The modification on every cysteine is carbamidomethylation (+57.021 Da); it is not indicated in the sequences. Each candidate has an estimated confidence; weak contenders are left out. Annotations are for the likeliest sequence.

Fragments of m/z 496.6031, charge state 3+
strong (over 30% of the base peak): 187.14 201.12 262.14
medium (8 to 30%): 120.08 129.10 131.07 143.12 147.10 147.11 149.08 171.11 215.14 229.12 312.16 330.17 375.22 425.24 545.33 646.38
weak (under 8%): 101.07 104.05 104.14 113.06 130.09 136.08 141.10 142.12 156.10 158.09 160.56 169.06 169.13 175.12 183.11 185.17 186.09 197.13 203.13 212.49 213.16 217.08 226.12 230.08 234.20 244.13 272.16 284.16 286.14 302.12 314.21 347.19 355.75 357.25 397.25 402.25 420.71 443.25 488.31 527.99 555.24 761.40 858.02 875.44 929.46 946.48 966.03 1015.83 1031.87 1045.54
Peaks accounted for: 129.10 (y1-H2O), 130.09 (y1-NH3), 143.12 (internal VA-CO), 147.11 (y1), 158.09 (internal AN-CO), 171.11 (internal VA), 185.17 (internal IV-CO), 186.09 (internal AN), 187.14 (internal LT-CO), 197.13 (internal LT-H2O), 201.12 (a2), 213.16 (internal IV), 215.14 (internal LT), 217.08 (internal DT), 229.12 (b2), 230.08 (internal ND), 244.13 (y2-H2O), 262.14 (y2), 272.16 (internal TGL), 312.16 (b3-H2O), 314.21 (internal TIV), 330.17 (b3), 375.22 (y3), 425.24 (b4-H2O), 443.25 (b4), 488.31 (y4), 545.33 (y5), 646.38 (y6), 761.40 (y7), 875.44 (y8), 929.46 (y9-NH3), 946.48 (y9)
Peptide candidates:
  DLTIVANDTGLIDK (confidence 0.99)
Modified residues: none
Error: -0.3 ppm
Backbone bonds with an ion: 12 of 13
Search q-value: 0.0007
Measured neutral mass: 1486.787 Da

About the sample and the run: Protease for the digest: trypsin. Spectra were recorded on Q Exactive HF using HCD fragmentation.